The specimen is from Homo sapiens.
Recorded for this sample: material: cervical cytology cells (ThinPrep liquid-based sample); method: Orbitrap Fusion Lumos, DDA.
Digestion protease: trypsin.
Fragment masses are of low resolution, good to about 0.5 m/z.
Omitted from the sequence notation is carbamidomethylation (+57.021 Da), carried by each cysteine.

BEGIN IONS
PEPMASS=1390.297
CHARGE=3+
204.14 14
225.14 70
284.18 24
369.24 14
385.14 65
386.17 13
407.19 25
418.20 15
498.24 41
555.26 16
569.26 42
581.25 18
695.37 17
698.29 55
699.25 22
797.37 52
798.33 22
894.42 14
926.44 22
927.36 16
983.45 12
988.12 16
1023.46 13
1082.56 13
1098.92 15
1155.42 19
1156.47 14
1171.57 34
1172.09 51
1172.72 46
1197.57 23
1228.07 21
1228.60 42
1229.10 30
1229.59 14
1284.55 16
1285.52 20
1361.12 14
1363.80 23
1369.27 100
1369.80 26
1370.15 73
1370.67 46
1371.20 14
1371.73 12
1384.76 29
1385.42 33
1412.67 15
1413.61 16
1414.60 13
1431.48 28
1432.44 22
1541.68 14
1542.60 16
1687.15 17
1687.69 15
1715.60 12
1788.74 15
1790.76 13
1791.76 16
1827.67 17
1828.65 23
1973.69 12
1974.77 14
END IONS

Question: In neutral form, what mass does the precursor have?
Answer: The m/z less the proton mass (1.00728), all multiplied by 3, is 4167.869 Da.

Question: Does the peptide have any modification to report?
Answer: Yes, list oxidation on M12.

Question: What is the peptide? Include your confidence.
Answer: SHCIAEVENDEM(ox)PADLPSLAADFVESKDVCKNYAEAK, probability 99%

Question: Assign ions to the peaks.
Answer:
225.14	b2
385.14	b3
698.29	b6
797.37	b7
569.26	b5
1228.60	y22^2
498.24	b4
1171.57	y21^2
1431.48	b12
1369.80	y25^2
1197.57	y10
926.44	b8
798.33	b7 iso1
1432.44	b12 iso1
699.25	b6 iso1
1285.52	y23^2
1155.42	b10
581.25	y5
1687.15	y30^2
695.37	y6
1827.67	b16
1413.61	b26-H2O^2 or b12-H2O
1284.55	b11
1542.60	y13 iso1
927.36	b8 iso1
418.20	y4
1098.92	b20^2
1412.67	y12
1541.68	y13
1156.47	b10 iso1
894.42	y15^2
1082.56	y9
1023.46	b9-NH3 or y18^2
386.17	b3 iso1
983.45	y8

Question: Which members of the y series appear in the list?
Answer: y4, y5, y6, y8, y9, y10, y12, y13, y15, y21, y22, y23, y25 and y30.

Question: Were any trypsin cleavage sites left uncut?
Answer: 2 found, after K27 and K31.